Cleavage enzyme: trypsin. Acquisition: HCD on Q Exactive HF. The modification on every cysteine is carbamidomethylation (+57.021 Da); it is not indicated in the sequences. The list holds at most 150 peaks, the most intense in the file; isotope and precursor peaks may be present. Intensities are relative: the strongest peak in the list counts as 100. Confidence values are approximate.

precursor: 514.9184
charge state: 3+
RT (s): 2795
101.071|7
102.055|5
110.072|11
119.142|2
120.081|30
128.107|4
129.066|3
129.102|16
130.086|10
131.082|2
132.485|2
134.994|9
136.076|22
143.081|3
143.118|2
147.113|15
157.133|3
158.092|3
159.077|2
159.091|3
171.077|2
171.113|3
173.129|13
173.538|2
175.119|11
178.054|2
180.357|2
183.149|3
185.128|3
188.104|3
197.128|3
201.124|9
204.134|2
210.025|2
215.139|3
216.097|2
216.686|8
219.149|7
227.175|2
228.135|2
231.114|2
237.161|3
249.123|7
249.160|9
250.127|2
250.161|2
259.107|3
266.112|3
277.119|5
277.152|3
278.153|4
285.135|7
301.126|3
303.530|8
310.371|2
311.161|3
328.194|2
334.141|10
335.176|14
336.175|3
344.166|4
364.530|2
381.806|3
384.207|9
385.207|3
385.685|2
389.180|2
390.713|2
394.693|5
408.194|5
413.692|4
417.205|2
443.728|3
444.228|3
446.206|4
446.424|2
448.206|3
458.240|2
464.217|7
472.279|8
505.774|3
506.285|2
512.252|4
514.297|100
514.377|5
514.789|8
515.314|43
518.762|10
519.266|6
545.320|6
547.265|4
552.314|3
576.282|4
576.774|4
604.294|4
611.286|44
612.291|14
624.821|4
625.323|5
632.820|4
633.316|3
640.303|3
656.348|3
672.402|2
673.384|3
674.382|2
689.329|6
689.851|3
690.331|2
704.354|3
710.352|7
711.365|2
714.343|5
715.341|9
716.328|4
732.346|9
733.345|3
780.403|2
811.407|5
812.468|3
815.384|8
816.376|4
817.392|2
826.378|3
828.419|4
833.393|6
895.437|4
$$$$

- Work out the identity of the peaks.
  147.11: y1 +K
278.15: y2 +M
335.18: y3 +G
464.22: y4 +E
611.29: y5 +F
710.35: y6 +V
811.41: y7 +T
384.21: b3 +VFH
547.27: b4 +Y
604.29: b5 +G
732.35: b6 +Q
833.39: b7 +T
417.21: b7^2+
129.10: y1-H2O
130.09: y1-NH3
446.21: y4-H2O
640.30: y11-NH3^2+
714.34: b6-H2O
815.38: b7-H2O
816.38: b7-NH3
408.19: b7-H2O^2+
219.15: a2
704.35: a6
173.13: internal TV-CO
201.12: internal TV
249.12: internal FE-CO
259.11: internal FE-H2O
277.12: internal FE
285.14: internal FH
334.14: internal FEG
101.07: Q immonium
102.06: E immonium
110.07: H immonium
120.08: F immonium
136.08: Y immonium
250.13: internal FE-CO iso1
385.21: b3 iso1
612.29: y5 iso1
733.35: b6 iso1

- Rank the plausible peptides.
  VFHYGQTVFEGMK
Confidence: 99%
Could also be: -

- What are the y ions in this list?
  y1, y2, y3, y4, y5, y6 and y7.

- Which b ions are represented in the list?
  b3, b4, b5, b6 and b7.